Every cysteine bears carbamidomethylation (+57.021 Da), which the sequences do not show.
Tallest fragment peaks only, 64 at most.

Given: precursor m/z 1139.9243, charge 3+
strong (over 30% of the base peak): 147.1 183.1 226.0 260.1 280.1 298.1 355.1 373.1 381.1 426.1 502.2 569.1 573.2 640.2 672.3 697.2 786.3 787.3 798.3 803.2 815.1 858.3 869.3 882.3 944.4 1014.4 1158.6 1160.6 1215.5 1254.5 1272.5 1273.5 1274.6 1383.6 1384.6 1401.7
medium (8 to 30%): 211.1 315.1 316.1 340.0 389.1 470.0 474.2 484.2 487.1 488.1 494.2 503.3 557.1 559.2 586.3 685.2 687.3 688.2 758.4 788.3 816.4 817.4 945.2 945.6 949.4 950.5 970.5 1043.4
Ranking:
1. ATSINPQYLGLNYAPISTLQGGDVEQNAEILK (0.90)
Modified residues: none
Calculated monoisotopic mass: 3416.7464 Da
Precursor mass error: +1.4 ppm
Explained intensity: 35%
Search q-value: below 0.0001
From protein: Anthranilate phosphoribosyltransferase (trpD, Q112P2)
Precursor neutral mass: 3416.751 Da
Peak annotations: [(147.1, "y1"), (260.1, "y2"), (355.1, "y3-H2O or b4-H2O"), (373.1, "y3 or b4"), (470.0, "b5-NH3"), (484.2, "y4-H2O"), (487.1, "b5"), (502.2, "y4"), (503.3, "y4 13C"), (573.2, "y5"), (687.3, "y6"), (815.1, "y7"), (944.4, "y8"), (945.2, "y8 13C"), (970.5, "b9-H2O"), (1043.4, "y9"), (1158.6, "y10 or b11"), (1215.5, "y11"), (1254.5, "b12-H2O or y12-H2O"), (1272.5, "y12 or b12")]

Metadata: Source species: Trichodesmium erythraeum IMS101. The protease used was trypsin. Measured on Orbitrap Fusion. Low-resolution MS/MS; allow 0.5 m/z on fragment masses.